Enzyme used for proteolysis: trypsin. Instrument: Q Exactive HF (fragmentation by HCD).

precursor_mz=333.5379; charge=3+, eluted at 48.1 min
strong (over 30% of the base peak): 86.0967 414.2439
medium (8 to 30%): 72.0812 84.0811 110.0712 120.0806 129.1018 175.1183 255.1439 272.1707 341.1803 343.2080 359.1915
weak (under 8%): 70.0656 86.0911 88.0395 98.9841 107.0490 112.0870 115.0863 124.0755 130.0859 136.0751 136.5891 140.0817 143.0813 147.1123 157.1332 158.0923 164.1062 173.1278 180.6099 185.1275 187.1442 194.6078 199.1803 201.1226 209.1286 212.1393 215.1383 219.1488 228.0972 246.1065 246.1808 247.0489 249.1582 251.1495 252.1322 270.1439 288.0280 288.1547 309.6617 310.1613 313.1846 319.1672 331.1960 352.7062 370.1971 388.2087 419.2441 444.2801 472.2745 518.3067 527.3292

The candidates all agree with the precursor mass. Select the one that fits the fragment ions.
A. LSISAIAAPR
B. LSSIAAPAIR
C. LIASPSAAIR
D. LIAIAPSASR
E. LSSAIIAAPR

E, sequence LSSAIIAAPR. Ion matches (b and y): 8 for A, 5 for B, 1 for C, 1 for D and 10 for E.

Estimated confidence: high
Annotation:
- L/I immonium, 86.0967
- y4, 414.2439
- y1, 175.1183
- y2-NH3, 255.1439
- y3, 343.2080
- y2, 272.1707
- b4-H2O, 341.1803
- b4, 359.1915
- y5, 527.3292
- P immonium, 70.0656
- b3-H2O, 270.1439
- SSA-H2O internal, 228.0972
- b2, 201.1226
- SSA internal, 246.1065
- AA-CO internal, 115.0863
- AI internal, 185.1275
- a5, 444.2801
- AI-CO internal, 157.1332
- a4, 331.1960
- y1-NH3, 158.0923
- b5, 472.2745
- AA internal, 143.0813
- y2++, 136.5891
- a2, 173.1278
- R-NH3 immonium, 112.0870
- b3, 288.1547